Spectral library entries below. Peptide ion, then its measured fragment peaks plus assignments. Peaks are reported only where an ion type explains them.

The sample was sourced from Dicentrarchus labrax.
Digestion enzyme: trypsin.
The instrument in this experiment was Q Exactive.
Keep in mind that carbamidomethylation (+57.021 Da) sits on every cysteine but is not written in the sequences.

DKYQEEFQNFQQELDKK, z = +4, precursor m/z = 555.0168
1149.5851;26% <y9>
888.4775;51% <y7>
793.3403;25% <b6>
760.4169;35% <y6>
743.3950;26% <y6-NH3>
712.8630;25% <y11++>
664.2946;28% <b5>
632.3603;21% <y5>
630.8140;57% <y10-NH3++>
575.7996;25% <y9++ iso1>
575.2977;24% <y9++>
535.2505;30% <b4>
503.3181;26% <y4>
407.1920;38% <b3>
390.2333;28% <y3>
389.1815;27% <b3-H2O>
372.2230;29% <y3-H2O>
275.2073;100% <y2>
244.1291;59% <b2>
226.1183;89% <b2-H2O>
Certainty: high

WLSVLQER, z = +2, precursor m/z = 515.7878
844.4864;21% <y7>
731.4034;100% <y6>
714.3778;2% <y6-NH3>
644.3724;19% <y5>
545.3033;20% <y4>
528.2772;3% <y4-NH3>
432.2199;8% <y3>
415.1922;4% <y3-NH3>
387.2020;6% <b3>
369.1943;4% <b3-H2O>
304.1612;4% <y2>
300.1703;14% <b2>
287.1350;3% <y2-NH3>
272.1754;91% <a2>
242.1492;4% <int(LQ)>
201.1232;5% <int(LS)>
187.1075;5% <int(SV)>
175.1188;26% <y1>
159.1124;3% <int(SV-CO)>
159.0916;64% <immonium W>
158.0925;3% <y1-NH3>
102.0555;3% <immonium E>
101.0714;5% <immonium Q>
86.0970;67% <immonium L/I>
84.0449;4% <immonium E-H2O>
72.0814;20% <immonium V>
Certainty: high

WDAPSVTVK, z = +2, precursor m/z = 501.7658
816.4462;21% <y8>
701.4183;25% <y7>
630.3825;40% <y6>
613.3558;10% <y6-NH3>
533.3286;9% <y5>
493.2545;12% <precursor-NH3++>
385.2090;7% <int(PSVT)>
373.1496;8% <b3>
347.2293;26% <y3>
315.6951;10% <y6++>
302.1136;24% <b2>
246.1814;8% <y2>
215.1393;15% <y4-NH3++>
159.0918;100% <immonium W>
147.1130;54% <y1>
130.0865;31% <y1-NH3>
129.1025;36% <y1-H2O>
84.0814;33% <immonium K-NH3>
72.0816;29% <immonium V>
70.0659;30% <immonium P>
Certainty: high

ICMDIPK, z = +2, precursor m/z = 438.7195
763.3458;4% <y6>
603.3152;5% <y5>
520.1884;3% <b4>
492.1942;3% <a4>
472.2765;2% <y4>
407.1045;17% <int(CMD)>
357.2491;5% <y3>
292.0776;2% <int(CM)>
274.1217;6% <b2>
264.0822;1% <int(CM-CO)>
247.0751;1% <int(MD)>
246.1266;3% <a2>
244.1653;33% <y2>
229.1182;2% <int(DI)>
226.1548;6% <y2-H2O>
211.1440;1% <int(IP)>
201.1230;4% <int(DI-CO)>
147.1128;7% <y1>
133.0429;3% <immonium C(cam)>
130.0861;2% <y1-NH3>
129.1022;7% <y1-H2O>
86.0970;100% <immonium L/I>
84.0813;5% <immonium K-NH3>
70.0658;30% <immonium P>
Certainty: high